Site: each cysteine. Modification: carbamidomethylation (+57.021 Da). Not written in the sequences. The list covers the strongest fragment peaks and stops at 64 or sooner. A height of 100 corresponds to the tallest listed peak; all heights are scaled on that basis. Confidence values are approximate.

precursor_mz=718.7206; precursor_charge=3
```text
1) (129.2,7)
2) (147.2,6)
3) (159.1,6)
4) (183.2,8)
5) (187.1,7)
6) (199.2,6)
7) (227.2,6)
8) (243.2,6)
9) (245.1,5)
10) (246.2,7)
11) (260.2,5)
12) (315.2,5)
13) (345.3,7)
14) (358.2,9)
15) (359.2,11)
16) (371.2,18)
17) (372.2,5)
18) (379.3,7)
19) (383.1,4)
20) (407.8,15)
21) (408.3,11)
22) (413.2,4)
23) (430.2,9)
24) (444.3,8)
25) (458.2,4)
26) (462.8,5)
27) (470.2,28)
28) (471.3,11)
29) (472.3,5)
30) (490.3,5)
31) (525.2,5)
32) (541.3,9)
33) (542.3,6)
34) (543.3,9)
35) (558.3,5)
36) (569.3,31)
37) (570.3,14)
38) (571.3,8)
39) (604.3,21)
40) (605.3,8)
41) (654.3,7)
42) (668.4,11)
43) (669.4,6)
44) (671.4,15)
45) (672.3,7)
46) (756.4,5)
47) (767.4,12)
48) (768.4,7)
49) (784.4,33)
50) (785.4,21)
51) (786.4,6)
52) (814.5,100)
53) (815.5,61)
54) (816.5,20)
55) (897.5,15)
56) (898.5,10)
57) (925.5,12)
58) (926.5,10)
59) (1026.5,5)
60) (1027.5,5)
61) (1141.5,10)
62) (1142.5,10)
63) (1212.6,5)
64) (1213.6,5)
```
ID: LKDQGEILEDAQPICVVVK, 99%
Elemental formula: C94H160N24O31S; Calculated mass: 2153.1402 Da; Mass error: -0.1 ppm; Explained intensity: 54%; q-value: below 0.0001; Neutral mass: 2153.140 Da; Order not fixed by the main ion series: L1-Q4, G5-E6
Ion assignments:
```text
1) (129.2,7) [y1-H2O]
2) (147.2,6) [y1]
3) (159.1,6) [none]
4) (183.2,8) [none]
5) (187.1,7) [none]
6) (199.2,6) [none]
7) (227.2,6) [none]
8) (243.2,6) [b4 2+]
9) (245.1,5) [none]
10) (246.2,7) [y2]
11) (260.2,5) [none]
12) (315.2,5) [none]
13) (345.3,7) [y3]
14) (358.2,9) [none]
15) (359.2,11) [y6 2+]
16) (371.2,18) [none]
17) (372.2,5) [none]
18) (379.3,7) [none]
19) (383.1,4) [none]
20) (407.8,15) [y7 2+]
21) (408.3,11) [none]
22) (413.2,4) [none]
23) (430.2,9) [none]
24) (444.3,8) [y4]
25) (458.2,4) [none]
26) (462.8,5) [none]
27) (470.2,28) [none]
28) (471.3,11) [none]
29) (472.3,5) [none]
30) (490.3,5) [none]
31) (525.2,5) [b5-NH3]
32) (541.3,9) [none]
33) (542.3,6) [none]
34) (543.3,9) [none]
35) (558.3,5) [none]
36) (569.3,31) [none]
37) (570.3,14) [none]
38) (571.3,8) [none]
39) (604.3,21) [y5]
40) (605.3,8) [y5 13C]
41) (654.3,7) [b6-NH3]
42) (668.4,11) [none]
43) (669.4,6) [none]
44) (671.4,15) [b6]
45) (672.3,7) [b6 13C]
46) (756.4,5) [a7]
47) (767.4,12) [none]
48) (768.4,7) [none]
49) (784.4,33) [b7]
50) (785.4,21) [b7 13C]
51) (786.4,6) [none]
52) (814.5,100) [y7]
53) (815.5,61) [y7 13C]
54) (816.5,20) [none]
55) (897.5,15) [b8]
56) (898.5,10) [b8 13C]
57) (925.5,12) [y8-NH3]
58) (926.5,10) [none]
59) (1026.5,5) [b9]
60) (1027.5,5) [none]
61) (1141.5,10) [b10]
62) (1142.5,10) [none]
63) (1212.6,5) [b11]
64) (1213.6,5) [none]
```

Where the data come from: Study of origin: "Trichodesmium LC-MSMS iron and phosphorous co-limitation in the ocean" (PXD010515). Origin (species): Trichodesmium erythraeum IMS101. Recorded for this sample: strain: IMS101. Protein digestion was performed with trypsin. MS used: Orbitrap Fusion. Low-resolution MS/MS; allow 0.5 m/z on fragment masses.